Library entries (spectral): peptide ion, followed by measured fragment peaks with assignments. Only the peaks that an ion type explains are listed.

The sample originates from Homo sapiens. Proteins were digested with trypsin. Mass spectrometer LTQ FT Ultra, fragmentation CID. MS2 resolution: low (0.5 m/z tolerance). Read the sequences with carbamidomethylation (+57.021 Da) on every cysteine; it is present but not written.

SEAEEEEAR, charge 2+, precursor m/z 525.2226
m/z 189.09 y 10 annotation a2
m/z 198.97 y 5 annotation b2-H2O
m/z 217.14 y 32 annotation b2
m/z 246.14 y 13 annotation y2
m/z 270.09 y 4 annotation b3-H2O
m/z 288.11 y 8 annotation b3
m/z 375.13 y 15 annotation y3
m/z 399.15 y 5 annotation b4-H2O
m/z 417.17 y 23 annotation b4
m/z 486.12 y 6 annotation y4-H2O
m/z 546.24 y 3 annotation b5
m/z 615.29 y 2 annotation y5-H2O
m/z 633.18 y 49 annotation y5
m/z 634.36 y 10 annotation y5 iso1
m/z 744.23 y 3 annotation y6-H2O
m/z 762.27 y 38 annotation y6
m/z 763.31 y 9 annotation y6 iso1
m/z 833.36 y 100 annotation y7
m/z 834.39 y 31 annotation y7 iso1
How sure: 99%